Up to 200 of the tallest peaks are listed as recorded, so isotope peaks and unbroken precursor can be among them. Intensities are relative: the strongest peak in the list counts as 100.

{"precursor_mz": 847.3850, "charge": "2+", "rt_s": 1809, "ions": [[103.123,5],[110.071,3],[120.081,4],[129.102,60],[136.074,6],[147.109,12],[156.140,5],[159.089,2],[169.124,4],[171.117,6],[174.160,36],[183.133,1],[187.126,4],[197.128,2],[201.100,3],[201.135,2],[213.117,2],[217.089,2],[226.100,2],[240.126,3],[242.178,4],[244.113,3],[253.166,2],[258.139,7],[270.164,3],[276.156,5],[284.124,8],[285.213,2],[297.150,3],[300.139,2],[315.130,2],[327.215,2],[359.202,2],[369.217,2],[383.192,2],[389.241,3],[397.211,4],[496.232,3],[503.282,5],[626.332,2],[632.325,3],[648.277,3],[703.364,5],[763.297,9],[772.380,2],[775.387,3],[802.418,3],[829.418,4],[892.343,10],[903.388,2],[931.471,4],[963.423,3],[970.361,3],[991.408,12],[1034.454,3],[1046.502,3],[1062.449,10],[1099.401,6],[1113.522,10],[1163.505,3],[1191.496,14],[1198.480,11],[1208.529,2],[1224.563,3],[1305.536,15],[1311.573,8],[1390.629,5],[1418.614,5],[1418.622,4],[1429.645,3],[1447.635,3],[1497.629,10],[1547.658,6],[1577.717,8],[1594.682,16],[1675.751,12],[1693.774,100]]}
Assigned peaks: y2+ 276.156 | y3+ 389.241 | y4+ 503.282 | y5+ 632.325 | y6+ 703.364 | y8+ 931.471 | y9+ 1046.502 | b5+ 648.277 | b6+ 763.297 | b7+ 892.343 | b8+ 991.408 | b9+ 1062.449 | b10+ 1191.496 | b11+ 1305.536 | b12+ 1418.622 | b13+ 1547.658 | y1-H2O+ 129.102 | a8+ 963.423 | a9+ 1034.454 | a10+ 1163.505 | a12+ 1390.629 | p+ 1693.774 | internal AEN 315.130 | imm. F 120.081
Candidates:
#1 DRDNFDEVAENLEK - firm, 99%
Chemical formula: C70H108N20O29 | Theoretical neutral mass: 1692.7591 Da | Mass error: -2.2 ppm | Intensity explained: 52% | Bonds covered: 9 of 13 | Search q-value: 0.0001 | Stretches of unproven order: D1-F5

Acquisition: Peptides were produced with trypsin as the protease.